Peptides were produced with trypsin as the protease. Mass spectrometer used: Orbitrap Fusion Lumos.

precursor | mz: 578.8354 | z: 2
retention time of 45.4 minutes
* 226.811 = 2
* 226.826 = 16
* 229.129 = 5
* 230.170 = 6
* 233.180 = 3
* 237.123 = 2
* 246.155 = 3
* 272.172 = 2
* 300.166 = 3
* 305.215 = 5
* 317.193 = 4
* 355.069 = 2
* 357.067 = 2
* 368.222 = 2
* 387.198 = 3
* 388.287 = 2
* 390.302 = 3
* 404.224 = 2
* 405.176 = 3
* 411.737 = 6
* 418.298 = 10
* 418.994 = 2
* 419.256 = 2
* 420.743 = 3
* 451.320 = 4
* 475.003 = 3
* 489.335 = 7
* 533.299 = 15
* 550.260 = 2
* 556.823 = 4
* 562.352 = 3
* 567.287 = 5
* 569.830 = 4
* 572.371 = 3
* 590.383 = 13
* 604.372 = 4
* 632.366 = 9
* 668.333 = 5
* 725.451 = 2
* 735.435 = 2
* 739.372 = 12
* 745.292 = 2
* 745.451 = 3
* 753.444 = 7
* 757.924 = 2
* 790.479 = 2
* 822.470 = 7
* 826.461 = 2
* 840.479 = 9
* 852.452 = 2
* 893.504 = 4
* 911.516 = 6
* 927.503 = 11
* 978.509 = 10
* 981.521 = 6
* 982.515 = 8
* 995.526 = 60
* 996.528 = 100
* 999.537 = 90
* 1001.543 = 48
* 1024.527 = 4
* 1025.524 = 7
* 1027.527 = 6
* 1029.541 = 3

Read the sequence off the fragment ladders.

Precursor: m/z 578.8354; charge: 2+; neutral mass: 1155.656 Da.

y series from the C-terminal end, starting value H2O + H+ (19.018):
y2 246.155: +227.137 = a gap, perhaps A + R, or L/I + N, or Q + V
y3 317.193: +71.038 = A
y4 404.224: +87.031 = S
y5 567.287: +163.063 = Y
y6 668.333: +101.046 = T
y7 739.372: +71.039 = A
End of the y ladder to MH+: 417.29 = L/I with the terminal +304.21

In the b series, reading runs from the N-terminus and begins at a proton (1.007):
b1 418.298: +417.291 = L/I with the terminal +304.21
b2 489.335: +71.037 = A
b3 590.383: +101.048 = T
b4 753.444: +163.061 = Y
b5 840.479: +87.035 = S
b6 911.516: +71.037 = A
Subtracting water and the last b ion from MH+: 227.14 = a gap, perhaps A + R, or L/I + N, or Q + V

That gives (tmtpro)-LATYSA(227.137 Da); these steps do not settle the rest. Read L as L or I.

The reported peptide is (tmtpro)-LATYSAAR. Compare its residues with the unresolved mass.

227.137 Da is AR, whose residues add up to 227.138.
Total: 1155.657 Da calculated, 1155.656 Da from the precursor.

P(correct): 99%
Peak assignments: 229.129 y2-NH3 | 246.155 y2 | 300.166 y3-NH3 | 305.215 tag ion | 317.193 y3 | 387.198 y4-NH3 | 390.302 a1 | 404.224 y4 | 418.298 b1 | 489.335 b2 | 550.260 y5-NH3 | 567.287 y5 | 569.830 parent-H2O(2+) | 572.371 b3-H2O | 590.383 b3 | 668.333 y6 | 725.451 a4 | 735.435 b4-H2O | 739.372 y7 | 753.444 b4 | 822.470 b5-H2O | 840.479 b5 | 893.504 b6-H2O | 911.516 b6